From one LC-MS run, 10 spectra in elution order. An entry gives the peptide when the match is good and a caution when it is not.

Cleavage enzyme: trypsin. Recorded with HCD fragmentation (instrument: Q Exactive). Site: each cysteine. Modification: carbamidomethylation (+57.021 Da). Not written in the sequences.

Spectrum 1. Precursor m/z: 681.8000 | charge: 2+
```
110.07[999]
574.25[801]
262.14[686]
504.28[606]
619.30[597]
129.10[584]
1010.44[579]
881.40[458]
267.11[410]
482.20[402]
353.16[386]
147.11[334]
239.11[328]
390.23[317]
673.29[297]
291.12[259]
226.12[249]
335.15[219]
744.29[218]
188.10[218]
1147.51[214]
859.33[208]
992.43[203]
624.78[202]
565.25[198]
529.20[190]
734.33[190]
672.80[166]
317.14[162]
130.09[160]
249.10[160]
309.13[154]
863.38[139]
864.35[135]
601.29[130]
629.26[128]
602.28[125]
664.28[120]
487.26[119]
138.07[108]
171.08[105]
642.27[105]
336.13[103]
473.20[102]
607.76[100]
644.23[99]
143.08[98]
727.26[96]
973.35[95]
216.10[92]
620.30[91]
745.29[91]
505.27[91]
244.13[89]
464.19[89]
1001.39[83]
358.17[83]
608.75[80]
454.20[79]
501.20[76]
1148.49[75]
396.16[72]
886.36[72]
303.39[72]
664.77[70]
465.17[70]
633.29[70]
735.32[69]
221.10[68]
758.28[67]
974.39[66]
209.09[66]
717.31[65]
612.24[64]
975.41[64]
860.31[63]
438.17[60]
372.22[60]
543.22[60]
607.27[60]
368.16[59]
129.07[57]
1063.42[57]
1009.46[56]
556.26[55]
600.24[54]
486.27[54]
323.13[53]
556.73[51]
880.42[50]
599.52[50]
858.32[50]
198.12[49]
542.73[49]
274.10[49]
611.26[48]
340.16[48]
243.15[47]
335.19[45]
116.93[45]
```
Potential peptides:
#1 NTHEFDN[Deamidated]NKDK | probable
Bonds covered: 10 of 10
Assignments: immonium H = 110.07, y9++ = 574.25, y2 = 262.14, y4 = 504.28, y5 = 619.30, y1-H2O = 129.10, y8 = 1010.44, y7 = 881.40, int HE = 267.11, b4 = 482.20, b3 = 353.16, y1 = 147.11, int TH = 239.11, y3 = 390.23, p-NH3++ = 673.29, b3-H2O = 335.15, b6 = 744.29, a2 = 188.10, y9 = 1147.51, b7 = 859.33, y8-H2O = 992.43, y10++ = 624.78, y9-H2O++ = 565.25, int HEFD = 529.20, y6 = 734.33, p-H2O++ = 672.80, y1-NH3 = 130.09, int HE-H2O = 249.10, y7-H2O = 863.38, y5-H2O = 601.29, b5 = 629.26, y5-NH3 = 602.28, y4-NH3 = 487.26, b3-NH3 = 336.13, int DN[Deamidated]NK = 473.20, b2 = 216.10, y2-H2O = 244.13, b4-H2O = 464.19, int N[Deamidated]NK = 358.17, b10++ = 608.75, a4 = 454.20, b4-NH3 = 465.17, int TH-H2O = 221.10, y6-NH3 = 717.31, b5-NH3 = 612.24, y3-H2O = 372.22, int THE = 368.16, y4-H2O = 486.27, b9-NH3++ = 542.73, b5-H2O = 611.26, int NK = 243.15

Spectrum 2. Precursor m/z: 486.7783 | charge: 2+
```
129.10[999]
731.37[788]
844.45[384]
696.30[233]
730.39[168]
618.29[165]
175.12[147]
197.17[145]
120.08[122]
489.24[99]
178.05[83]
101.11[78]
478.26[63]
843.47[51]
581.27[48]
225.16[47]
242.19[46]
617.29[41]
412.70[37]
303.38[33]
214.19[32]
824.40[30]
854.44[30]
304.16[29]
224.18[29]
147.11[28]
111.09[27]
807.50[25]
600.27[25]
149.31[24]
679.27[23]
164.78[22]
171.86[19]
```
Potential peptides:
#1 KILENAQ[Deamidated]R | probable
#2 KILEN[Deamidated]AQR | outside chance
Bonds covered: 6 of 7
Assignments for the first candidate: y6 = 731.37, y7 = 844.45, y5 = 618.29, y1 = 175.12, y4 = 489.24, a1 = 101.11, p-NH3++ = 478.26, b2-NH3 = 225.16, b2 = 242.19, a2 = 214.19, y2 = 304.16, b2-H2O = 224.18, y5-H2O = 600.27

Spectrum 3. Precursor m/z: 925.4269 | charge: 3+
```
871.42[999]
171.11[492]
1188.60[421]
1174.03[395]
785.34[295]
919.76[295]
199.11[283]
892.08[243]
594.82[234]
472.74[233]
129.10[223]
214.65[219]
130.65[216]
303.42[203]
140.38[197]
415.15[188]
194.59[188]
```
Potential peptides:
#1 TPTEN[Deamidated]GTTETPPEETPEKATEEKEK | uncertain
Assignments: y15++ = 871.42, a2 = 171.11, y10 = 1188.60, b8-H2O = 785.34, p-NH3+++ = 919.76, b2 = 199.11, y10++ = 594.82, y1-H2O = 129.10

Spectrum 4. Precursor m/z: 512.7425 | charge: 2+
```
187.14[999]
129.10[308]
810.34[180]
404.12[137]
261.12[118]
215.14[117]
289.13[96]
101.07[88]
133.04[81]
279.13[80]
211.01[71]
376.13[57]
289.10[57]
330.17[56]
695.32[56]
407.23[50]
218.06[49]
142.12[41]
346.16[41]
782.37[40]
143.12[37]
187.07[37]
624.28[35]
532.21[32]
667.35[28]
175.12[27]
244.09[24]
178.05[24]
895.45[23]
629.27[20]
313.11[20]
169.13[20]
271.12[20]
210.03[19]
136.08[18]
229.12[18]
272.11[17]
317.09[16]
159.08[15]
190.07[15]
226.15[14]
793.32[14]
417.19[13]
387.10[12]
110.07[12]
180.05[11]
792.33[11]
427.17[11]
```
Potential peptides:
#1 TIDAGCKPY | secure
Bonds covered: 5 of 8; Termini: one end was not made by the enzyme
Assignments: a2 = 187.14, y7 = 810.34, int DAGC = 404.12, b2 = 215.14, int CK = 289.13, immonium C(cam) = 133.04, y2 = 279.13, int AGC = 289.10, b3 = 330.17, y6 = 695.32, y3 = 407.23, int GC = 218.06, int GCK = 346.16, int DA = 187.07, y5 = 624.28, int DAG = 244.09, immonium Y = 136.08, int ID = 229.12, int DA-CO = 159.08, int GC-CO = 190.07, int KP = 226.15, y7-NH3 = 793.32, int AGCK = 417.19, y7-H2O = 792.33

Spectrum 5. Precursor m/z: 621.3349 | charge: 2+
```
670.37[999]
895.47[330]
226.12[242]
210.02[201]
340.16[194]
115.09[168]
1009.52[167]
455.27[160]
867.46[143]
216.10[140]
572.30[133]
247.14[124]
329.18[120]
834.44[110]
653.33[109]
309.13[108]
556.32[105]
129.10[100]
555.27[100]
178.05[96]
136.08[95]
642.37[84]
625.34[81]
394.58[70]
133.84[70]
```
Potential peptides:
#1 RQAVTNPQNTL | secure
Bonds covered: 5 of 10; Termini: one end was not made by the enzyme
Assignments: b6 = 670.37, b8 = 895.47, int PQ = 226.12, int NPQ = 340.16, b9 = 1009.52, b4 = 455.27, int TN = 216.10, y5 = 572.30, y3-H2O = 329.18, b6-NH3 = 653.33, b5 = 556.32, y5-NH3 = 555.27, a6 = 642.37

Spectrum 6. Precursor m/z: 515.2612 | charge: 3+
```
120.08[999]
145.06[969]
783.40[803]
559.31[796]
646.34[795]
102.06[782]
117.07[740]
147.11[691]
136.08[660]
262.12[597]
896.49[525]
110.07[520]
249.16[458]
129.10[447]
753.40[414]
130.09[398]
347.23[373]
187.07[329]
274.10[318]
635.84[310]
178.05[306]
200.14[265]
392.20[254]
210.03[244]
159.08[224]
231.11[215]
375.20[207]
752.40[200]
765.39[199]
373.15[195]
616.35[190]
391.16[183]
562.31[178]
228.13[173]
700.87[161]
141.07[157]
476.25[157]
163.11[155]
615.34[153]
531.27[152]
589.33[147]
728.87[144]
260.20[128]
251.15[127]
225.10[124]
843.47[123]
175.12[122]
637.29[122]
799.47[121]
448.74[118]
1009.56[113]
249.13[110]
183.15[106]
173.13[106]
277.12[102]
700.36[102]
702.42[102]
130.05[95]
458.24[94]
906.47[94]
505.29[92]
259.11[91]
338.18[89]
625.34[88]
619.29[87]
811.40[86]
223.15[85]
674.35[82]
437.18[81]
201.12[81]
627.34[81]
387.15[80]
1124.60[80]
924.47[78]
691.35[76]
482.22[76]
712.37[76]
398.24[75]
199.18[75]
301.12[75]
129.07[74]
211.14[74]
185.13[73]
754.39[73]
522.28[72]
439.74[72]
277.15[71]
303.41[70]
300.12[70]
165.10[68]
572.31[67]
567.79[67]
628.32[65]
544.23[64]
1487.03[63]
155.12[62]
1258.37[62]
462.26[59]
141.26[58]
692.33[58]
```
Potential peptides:
#1 SGEFNILHSPDSLK | secure
Bonds covered: 13 of 13; Termini: one end was not made by the enzyme
Assignments: immonium F = 120.08, b2 = 145.06, y7 = 783.40, y5 = 559.31, y6 = 646.34, immonium E = 102.06, a2 = 117.07, y1 = 147.11, int FN = 262.12, y8 = 896.49, immonium H = 110.07, y1-H2O = 129.10, y1-NH3 = 130.09, y3 = 347.23, int GE = 187.07, b3 = 274.10, y11++ = 635.84, int NI-CO = 200.14, y7++ = 392.20, int GE-CO = 159.08, int FNI = 375.20, y7-H2O = 765.39, int EFN-H2O = 373.15, int EFN = 391.16, y10++ = 562.31, int NI = 228.13, y12++ M+1 = 700.87, y13++ = 728.87, y2 = 260.20, int LH = 251.15, int HS = 225.10, y8++ = 448.74, y9 = 1009.56, int EF-CO = 249.13, int SL-CO = 173.13, int EF = 277.12, y12++ = 700.36, y9++ = 505.29, int EF-H2O = 259.11, int LHS = 338.18, int LH-CO = 223.15, int HSPD = 437.18, int SL = 201.12, y11-NH3++ = 627.34, int SPDS = 387.15, y12-H2O++ = 691.35, y8-H2O++ = 439.74, int SPD = 300.12, y6-H2O = 628.32, y4 = 462.26

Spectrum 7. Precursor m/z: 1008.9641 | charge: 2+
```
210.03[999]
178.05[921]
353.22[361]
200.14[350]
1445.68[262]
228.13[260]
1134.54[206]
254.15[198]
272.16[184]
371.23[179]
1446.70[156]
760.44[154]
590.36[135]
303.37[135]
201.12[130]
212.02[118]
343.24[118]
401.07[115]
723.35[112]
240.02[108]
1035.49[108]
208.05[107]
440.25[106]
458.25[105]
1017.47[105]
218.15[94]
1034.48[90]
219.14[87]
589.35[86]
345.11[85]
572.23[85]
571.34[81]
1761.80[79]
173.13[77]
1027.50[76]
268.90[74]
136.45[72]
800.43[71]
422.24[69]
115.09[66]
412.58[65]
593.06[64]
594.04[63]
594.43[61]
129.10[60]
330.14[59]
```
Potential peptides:
#1 NLNDDPDVVQVECSVN[Deamidated]AK | favoured
#2 NLNDDPDVVQ[Deamidated]VECSVNAK | outside chance
Assignments for the first candidate: a2 = 200.14, y13 = 1445.68, b2 = 228.13, y10 = 1134.54, y2-NH3 = 201.12, y13++ = 723.35, y9 = 1035.49, y9-H2O = 1017.47, y2 = 218.15, int NDD = 345.11, b5 = 572.23, y1-H2O = 129.10

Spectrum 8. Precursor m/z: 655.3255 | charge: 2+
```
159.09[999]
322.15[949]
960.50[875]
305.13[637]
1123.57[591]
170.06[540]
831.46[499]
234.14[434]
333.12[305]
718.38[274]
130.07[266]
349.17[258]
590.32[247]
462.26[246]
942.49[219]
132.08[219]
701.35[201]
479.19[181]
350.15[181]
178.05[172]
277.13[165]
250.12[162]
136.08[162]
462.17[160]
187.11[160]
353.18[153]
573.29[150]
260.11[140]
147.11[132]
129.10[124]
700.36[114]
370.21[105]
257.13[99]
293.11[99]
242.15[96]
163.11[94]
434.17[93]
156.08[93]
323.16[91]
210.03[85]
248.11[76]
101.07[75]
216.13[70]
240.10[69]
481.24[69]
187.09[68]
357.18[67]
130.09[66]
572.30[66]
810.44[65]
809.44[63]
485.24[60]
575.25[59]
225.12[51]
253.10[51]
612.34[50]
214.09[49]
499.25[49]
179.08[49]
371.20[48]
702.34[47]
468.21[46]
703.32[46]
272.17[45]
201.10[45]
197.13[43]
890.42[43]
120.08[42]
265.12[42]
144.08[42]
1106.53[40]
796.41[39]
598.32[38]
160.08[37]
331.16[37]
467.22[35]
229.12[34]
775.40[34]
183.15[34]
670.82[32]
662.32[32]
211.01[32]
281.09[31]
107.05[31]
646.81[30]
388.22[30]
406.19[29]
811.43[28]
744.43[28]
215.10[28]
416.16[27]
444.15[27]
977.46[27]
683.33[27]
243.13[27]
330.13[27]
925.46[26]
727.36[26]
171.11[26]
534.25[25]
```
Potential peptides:
#1 WYELQQLDSK | secure
Bonds covered: 9 of 9; Termini: one end was not made by the enzyme
Assignments: immonium W = 159.09, a2 = 322.15, y8 = 960.50, y9 = 1123.57, y7 = 831.46, y2 = 234.14, y6 = 718.38, y3 = 349.17, y5 = 590.32, y4 = 462.26, y8-H2O = 942.49, y6-NH3 = 701.35, b3 = 479.19, b2 = 350.15, immonium Y = 136.08, int ELQ-H2O = 353.18, y5-NH3 = 573.29, y1 = 147.11, y1-H2O = 129.10, y6-H2O = 700.36, int LQQ = 370.21, int QQ = 257.13, int YE = 293.11, int LQ = 242.15, immonium Q = 101.07, y2-H2O = 216.13, int QLD = 357.18, y1-NH3 = 130.09, y5-H2O = 572.30, int QQLD = 485.24, int EL-H2O = 225.12, int ELQQ = 499.25, int ELQ = 371.20, b5-NH3 = 703.32, int YE-CO = 265.12, y9-NH3 = 1106.53, y3-H2O = 331.16, int LD = 229.12, p-NH3++ = 646.81, int EL = 243.13, int YELQ = 534.25

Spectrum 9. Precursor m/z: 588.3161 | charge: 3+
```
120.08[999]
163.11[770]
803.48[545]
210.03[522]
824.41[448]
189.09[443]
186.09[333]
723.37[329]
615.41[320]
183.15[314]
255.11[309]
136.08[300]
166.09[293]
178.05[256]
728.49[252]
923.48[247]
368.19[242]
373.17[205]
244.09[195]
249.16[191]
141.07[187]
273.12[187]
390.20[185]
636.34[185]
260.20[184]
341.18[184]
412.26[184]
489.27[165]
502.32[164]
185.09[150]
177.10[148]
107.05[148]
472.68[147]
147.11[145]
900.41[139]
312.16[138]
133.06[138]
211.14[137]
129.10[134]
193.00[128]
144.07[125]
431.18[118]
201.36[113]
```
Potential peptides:
#1 ANSLPLSRVTSFVNEK isolated at M+1 | probable
Bonds covered: 9 of 15
Assignments: immonium F = 120.08, y7 = 824.41, b2 = 186.09, y6 = 723.37, b3-H2O = 255.11, y8 = 923.48, b4-H2O = 368.19, y3-NH3 = 373.17, b3 = 273.12, y3 = 390.20, y5 = 636.34, y4 = 489.27, y1 = 147.11, y1-H2O = 129.10

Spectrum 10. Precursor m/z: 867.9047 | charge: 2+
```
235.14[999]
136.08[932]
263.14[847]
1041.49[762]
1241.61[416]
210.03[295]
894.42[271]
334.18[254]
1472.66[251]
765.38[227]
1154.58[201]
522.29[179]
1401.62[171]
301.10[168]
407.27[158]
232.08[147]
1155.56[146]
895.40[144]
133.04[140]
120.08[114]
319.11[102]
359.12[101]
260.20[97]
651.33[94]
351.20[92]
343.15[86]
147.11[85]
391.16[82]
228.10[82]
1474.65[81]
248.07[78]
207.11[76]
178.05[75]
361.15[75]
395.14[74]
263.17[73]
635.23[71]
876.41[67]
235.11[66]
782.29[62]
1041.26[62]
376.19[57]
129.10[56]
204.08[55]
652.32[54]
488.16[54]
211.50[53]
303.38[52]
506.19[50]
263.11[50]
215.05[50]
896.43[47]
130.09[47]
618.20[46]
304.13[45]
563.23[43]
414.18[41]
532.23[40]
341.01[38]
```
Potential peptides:
#1 VYACSIFENEDFLK | secure
Bonds covered: 12 of 13; Termini: one end was not made by the enzyme
Assignments: a2 = 235.14, immonium Y = 136.08, b2 = 263.14, y8 = 1041.49, y10 = 1241.61, y7 = 894.42, b3 = 334.18, y12 = 1472.66, y6 = 765.38, y9 = 1154.58, y4 = 522.29, y11 = 1401.62, int ACS-H2O = 301.10, y3 = 407.27, int AC = 232.08, immonium C(cam) = 133.04, immonium F = 120.08, int ACS = 319.11, int NED = 359.12, y2 = 260.20, y5 = 651.33, y1 = 147.11, int FEN = 391.16, int CS = 248.07, int YA-CO = 207.11, int CSI = 361.15, int YAC = 395.14, y7-H2O = 876.41, int YA = 235.11, int DFL = 376.19, y1-H2O = 129.10, int AC-CO = 204.08, int ENED = 488.16, int NEDF = 506.19, y1-NH3 = 130.09, b5-H2O = 563.23